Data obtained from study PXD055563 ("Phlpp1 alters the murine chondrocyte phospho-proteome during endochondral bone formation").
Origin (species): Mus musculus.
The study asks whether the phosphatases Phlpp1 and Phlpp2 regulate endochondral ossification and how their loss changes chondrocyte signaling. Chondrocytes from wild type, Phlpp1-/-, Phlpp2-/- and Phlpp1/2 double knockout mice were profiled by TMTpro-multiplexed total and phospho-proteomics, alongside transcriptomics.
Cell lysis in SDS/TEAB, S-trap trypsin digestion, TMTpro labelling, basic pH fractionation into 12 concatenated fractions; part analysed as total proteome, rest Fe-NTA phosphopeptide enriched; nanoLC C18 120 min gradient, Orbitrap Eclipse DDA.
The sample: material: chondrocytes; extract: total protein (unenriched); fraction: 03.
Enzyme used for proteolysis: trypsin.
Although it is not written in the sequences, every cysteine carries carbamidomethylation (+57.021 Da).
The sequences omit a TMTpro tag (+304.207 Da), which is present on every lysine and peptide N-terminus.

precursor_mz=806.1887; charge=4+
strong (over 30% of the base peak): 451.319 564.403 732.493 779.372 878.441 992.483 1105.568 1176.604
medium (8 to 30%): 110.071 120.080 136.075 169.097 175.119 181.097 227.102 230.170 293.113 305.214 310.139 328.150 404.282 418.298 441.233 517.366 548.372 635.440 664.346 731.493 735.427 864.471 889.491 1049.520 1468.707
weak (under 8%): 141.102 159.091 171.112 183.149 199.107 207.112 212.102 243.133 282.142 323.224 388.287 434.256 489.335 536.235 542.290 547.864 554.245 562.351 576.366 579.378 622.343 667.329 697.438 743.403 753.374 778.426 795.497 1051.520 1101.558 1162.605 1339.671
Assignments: 136.075 is imm Y, 141.102 is internal PA-28, 169.097 is internal PA, 171.112 is internal PT-28, 181.097 is internal PT-18, 199.107 is internal PT, 227.102 is internal EP, 243.133 is internal EI, 293.113 is internal YE, 305.214 is tag ion, 310.139 is internal EPT-18, 328.150 is internal EPT, 434.256 is b1, 441.233 is internal PTEI, 451.319 is y1, 554.245 is internal PEPTE, 564.403 is y2, 635.440 is y3, 664.346 is b3, 667.329 is internal PEPTEI, 732.493 is y4, 779.372 is b4, 878.441 is b5, 992.483 is b6, 1105.568 is b7, 1176.604 is b8, 1339.671 is b9, 1468.707 is b10
Rank 1: ETEDVNLAYEILEPEPTEIPALK (0.99)
Formula: C133[13C]14H235N27[15N]4O48; Explained intensity: 71%; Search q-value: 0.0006; Protein match: General transcription factor IIE subunit 1 (Gtf2e1, Q9D0D5); Taxon: Mus musculus